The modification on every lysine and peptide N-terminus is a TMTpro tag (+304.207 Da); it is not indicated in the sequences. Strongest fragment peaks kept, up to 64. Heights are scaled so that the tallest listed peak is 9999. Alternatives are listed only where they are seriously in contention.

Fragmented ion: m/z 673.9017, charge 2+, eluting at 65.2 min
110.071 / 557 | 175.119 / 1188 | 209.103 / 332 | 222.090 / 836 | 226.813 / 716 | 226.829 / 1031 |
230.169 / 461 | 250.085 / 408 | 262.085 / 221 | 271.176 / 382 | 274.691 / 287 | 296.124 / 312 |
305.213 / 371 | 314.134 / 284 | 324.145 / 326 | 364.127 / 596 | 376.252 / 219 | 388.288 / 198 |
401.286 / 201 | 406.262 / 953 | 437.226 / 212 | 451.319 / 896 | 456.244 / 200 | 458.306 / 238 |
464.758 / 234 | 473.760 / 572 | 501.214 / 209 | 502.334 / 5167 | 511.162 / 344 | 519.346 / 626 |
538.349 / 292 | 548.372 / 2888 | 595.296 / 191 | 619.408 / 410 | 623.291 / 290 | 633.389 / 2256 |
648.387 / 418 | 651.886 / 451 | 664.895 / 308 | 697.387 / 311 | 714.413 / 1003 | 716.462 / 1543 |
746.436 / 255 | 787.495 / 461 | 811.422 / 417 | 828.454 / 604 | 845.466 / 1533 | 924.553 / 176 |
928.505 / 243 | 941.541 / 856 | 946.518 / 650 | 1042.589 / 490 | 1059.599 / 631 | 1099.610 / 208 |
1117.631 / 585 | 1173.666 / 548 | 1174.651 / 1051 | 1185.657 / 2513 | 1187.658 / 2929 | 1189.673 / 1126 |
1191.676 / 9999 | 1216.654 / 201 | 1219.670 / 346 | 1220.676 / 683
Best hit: TINPDTLIR
Confidence in the match: 99%
Error: -0.1 ppm
Share of listed intensity explained: 33%
Bond coverage: 7 of 8
Neutral mass: 1345.789 Da
Interpreted peaks:
y1	175.119
y3	401.286
y4	502.334
y6	714.413
y7	828.454
y8	941.541
b1	406.262
b2	519.346
b3	633.389
b5	845.466
b6	946.518
b7	1059.599
y2-17	271.176
y6-17	697.387
y7-17	811.422
b6-18	928.505
p-18^2	664.895
int PDT-18	296.124
int PDT	314.134
tag ion	305.213

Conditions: Protein digestion was performed with trypsin. Instrument | Orbitrap Fusion Lumos.